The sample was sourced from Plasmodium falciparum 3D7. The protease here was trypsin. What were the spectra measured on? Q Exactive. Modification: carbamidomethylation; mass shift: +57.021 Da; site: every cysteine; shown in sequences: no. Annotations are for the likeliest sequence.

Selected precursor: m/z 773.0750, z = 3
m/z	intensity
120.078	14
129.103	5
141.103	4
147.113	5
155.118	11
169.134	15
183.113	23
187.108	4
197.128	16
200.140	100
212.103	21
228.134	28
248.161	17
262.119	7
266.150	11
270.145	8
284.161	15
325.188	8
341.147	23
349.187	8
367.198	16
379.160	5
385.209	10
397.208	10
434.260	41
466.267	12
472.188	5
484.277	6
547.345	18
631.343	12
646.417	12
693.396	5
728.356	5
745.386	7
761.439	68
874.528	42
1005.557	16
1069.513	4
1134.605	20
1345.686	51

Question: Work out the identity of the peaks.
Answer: 147.11: y1 +K; 248.16: y2 +T; 434.26: y4 +SV; 547.35: y5 +I; 646.42: y6 +V; 761.44: y7 +D; 874.53: y8 +I; 1005.56: y9 +M; 1134.61: y10 +E; 1345.69: y12 +PN; 228.13: b2 +NL; 325.19: b3 +P; 129.10: y1-18; 693.40: b7-18; 200.14: a2; 169.13: internal PV-28; 187.11: internal VS; 197.13: internal PV; 212.10: internal NP; 262.12: internal FN; 266.15: internal PVS-18; 284.16: internal PVS; 341.15: internal PNE; 385.21: internal PVST; 472.19: internal PNEM; 484.28: internal PVSTV; 631.34: internal PVSTVF; 120.08: immonium F

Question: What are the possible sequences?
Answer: NLPVSTVFNPNEMIDVISVTK (99%)

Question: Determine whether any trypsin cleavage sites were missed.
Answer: No missed sites.